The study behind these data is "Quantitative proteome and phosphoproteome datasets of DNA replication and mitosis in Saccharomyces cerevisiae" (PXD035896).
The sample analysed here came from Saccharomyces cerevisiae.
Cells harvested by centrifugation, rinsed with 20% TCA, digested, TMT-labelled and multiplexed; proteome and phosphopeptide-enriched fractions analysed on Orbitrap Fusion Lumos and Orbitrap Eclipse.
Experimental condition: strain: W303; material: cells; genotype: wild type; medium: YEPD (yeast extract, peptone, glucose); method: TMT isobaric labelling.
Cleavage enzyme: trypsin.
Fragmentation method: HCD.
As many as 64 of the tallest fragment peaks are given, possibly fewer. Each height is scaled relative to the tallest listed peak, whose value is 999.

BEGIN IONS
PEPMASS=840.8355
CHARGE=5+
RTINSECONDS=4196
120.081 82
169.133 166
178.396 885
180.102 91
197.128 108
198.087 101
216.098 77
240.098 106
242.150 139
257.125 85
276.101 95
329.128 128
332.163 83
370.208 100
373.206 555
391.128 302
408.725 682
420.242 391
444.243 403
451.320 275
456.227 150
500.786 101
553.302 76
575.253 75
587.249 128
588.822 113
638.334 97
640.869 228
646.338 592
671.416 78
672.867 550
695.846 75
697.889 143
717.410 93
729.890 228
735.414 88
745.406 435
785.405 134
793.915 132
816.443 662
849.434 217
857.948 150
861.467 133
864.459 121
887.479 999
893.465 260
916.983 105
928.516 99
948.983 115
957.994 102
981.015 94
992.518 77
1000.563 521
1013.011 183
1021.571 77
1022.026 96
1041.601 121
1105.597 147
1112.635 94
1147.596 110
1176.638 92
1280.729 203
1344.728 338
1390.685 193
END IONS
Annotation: 451.320 is y1, 735.414 is y3, 864.459 is y4, 992.518 is y5, 1105.597 is y6, 553.302 is y6^2, 1176.638 is y7, 588.822 is y7^2, 1344.728 is y9, 672.867 is y9^2, 729.890 is y10^2, 793.915 is y11^2, 857.948 is y12^2, 893.465 is y13^2, 420.242 is b1, 646.338 is b3, 745.406 is b4, 816.443 is b5, 887.479 is b6, 1000.563 is b7, 1147.596 is b8, 1390.685 is b10, 671.416 is y3-64, 928.516 is y5-64, 1041.601 is y6-64, 1112.635 is y7-64, 1280.729 is y9-64, 640.869 is y9-64^2, 697.889 is y10-64^2, 785.405 is y11-17^2, 849.434 is y12-17^2, 861.467 is y13-64^2, 948.983 is y14-17^2, 1013.011 is y15-17^2, 717.410 is a4, 169.133 is PV-28 internal, 197.128 is PV internal, 198.087 is QS-18 internal, 216.098 is QS internal, 242.150 is LQ internal, 257.125 is QQ internal, 276.101 is M[Oxidation]Q internal, 332.163 is AIM[Oxidation] internal, 370.208 is LQQ internal, 391.128 is M[Oxidation]QD internal, 456.227 is PVMQ internal
Possible sequences:
  [TMTpro]-DPEVAAIM[Oxidation]QDPVMQSILQQAQQNPAALQEHM[Oxidation]K[TMTpro] [99%]
Molecular formula: C167[13C]14H297N45[15N]4O58S3
Monoisotopic mass: 4199.1310 Da
Mass error: +2.4 ppm
Matched intensity: 72%
Species: Saccharomyces cerevisiae
Order not fixed by the main ion series: P2-E3, Q9-D10, P11-Q19, P24-A25, H30-M31